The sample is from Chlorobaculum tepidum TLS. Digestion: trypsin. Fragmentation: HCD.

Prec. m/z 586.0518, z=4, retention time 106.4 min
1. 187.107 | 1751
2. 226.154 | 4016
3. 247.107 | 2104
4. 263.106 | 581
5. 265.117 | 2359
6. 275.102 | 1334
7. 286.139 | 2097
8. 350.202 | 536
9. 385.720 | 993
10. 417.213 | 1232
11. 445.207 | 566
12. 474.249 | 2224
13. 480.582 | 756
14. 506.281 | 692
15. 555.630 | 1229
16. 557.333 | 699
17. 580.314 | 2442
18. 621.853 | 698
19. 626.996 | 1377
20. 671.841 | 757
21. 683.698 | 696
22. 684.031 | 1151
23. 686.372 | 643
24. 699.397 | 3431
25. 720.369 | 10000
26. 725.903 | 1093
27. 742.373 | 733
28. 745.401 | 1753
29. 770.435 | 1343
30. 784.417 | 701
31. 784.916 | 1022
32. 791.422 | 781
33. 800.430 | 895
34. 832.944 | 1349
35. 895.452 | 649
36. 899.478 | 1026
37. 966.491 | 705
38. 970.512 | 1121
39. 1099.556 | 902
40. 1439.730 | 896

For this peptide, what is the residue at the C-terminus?
Arginine [R].

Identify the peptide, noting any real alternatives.
EYGIDVPKPGSVEAEAPKPMAR (prob. 99%)

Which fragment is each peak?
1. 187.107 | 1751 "internal-SV"
2. 226.154 | 4016 "internal-PK"
3. 247.107 | 2104 "n/a"
4. 263.106 | 581 "n/a"
5. 265.117 | 2359 "a2"
6. 275.102 | 1334 "b2-H2O"
7. 286.139 | 2097 "internal-GID"
8. 350.202 | 536 "y6++"
9. 385.720 | 993 "y7++"
10. 417.213 | 1232 "n/a"
11. 445.207 | 566 "b4-H2O"
12. 474.249 | 2224 "y4"
13. 480.582 | 756 "y14+++"
14. 506.281 | 692 "n/a"
15. 555.630 | 1229 "y16+++"
16. 557.333 | 699 "n/a"
17. 580.314 | 2442 "n/a"
18. 621.853 | 698 "n/a"
19. 626.996 | 1377 "y18+++"
20. 671.841 | 757 "y13++"
21. 683.698 | 696 "y20+++"
22. 684.031 | 1151 "y20+++ M+1"
23. 686.372 | 643 "n/a"
24. 699.397 | 3431 "y6"
25. 720.369 | 10000 "y14++"
26. 725.903 | 1093 "n/a"
27. 742.373 | 733 "n/a"
28. 745.401 | 1753 "n/a"
29. 770.435 | 1343 "y7"
30. 784.417 | 701 "y15++"
31. 784.916 | 1022 "y15++ M+1"
32. 791.422 | 781 "n/a"
33. 800.430 | 895 "n/a"
34. 832.944 | 1349 "y16++"
35. 895.452 | 649 "n/a"
36. 899.478 | 1026 "y8"
37. 966.491 | 705 "n/a"
38. 970.512 | 1121 "y9"
39. 1099.556 | 902 "y10"
40. 1439.730 | 896 "y14"

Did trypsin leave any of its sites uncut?
None.